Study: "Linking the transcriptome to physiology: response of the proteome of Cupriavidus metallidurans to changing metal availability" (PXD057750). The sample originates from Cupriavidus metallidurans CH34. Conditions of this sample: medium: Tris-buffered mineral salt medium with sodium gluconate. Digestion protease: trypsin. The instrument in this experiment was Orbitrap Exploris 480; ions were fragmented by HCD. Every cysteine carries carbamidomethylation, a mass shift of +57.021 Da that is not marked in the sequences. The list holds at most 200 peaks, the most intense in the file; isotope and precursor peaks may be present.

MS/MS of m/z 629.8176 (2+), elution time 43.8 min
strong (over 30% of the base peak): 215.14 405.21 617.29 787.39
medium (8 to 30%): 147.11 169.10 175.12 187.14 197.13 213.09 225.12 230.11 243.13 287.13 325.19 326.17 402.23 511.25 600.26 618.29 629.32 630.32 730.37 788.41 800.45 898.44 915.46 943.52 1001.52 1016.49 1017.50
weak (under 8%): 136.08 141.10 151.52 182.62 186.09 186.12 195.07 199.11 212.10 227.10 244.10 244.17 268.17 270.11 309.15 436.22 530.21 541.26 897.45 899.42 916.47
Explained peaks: y1+ 175.12 | y3+ 405.21 | y5+ 617.29 | y5++ 309.15 | y6+ 730.37 | y7+ 787.39 | y8+ 915.46 | y9+ 1016.49 | b2+ 243.13 | y2-NH3+ 287.13 | y5-NH3+ 600.26 | y8-H2O+ 897.45 | y8-NH3+ 898.44 | b2-H2O+ 225.12 | b3-H2O+ 326.17 | b5-H2O+ 511.25 | a2+ 215.14 | QG internal 186.09 | TQ-H2O internal 212.10 | PD internal 213.09 | TQ internal 230.11 | GLP internal 268.17 | y5+ iso1 618.29 | y8+ iso1 916.47 | y9+ iso1 1017.50
ID: ELTQGLPDTER
Confidence: very strong, 99%
Modifications: none | Formula: C52H87N15O21 | Calculated mass: 1257.6201 Da | Cleavages seen: 7 of 10 | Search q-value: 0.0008 | Source protein: ATP phosphoribosyltransferase regulatory subunit (hisZ, Q1LLK0) | Residues: 198-208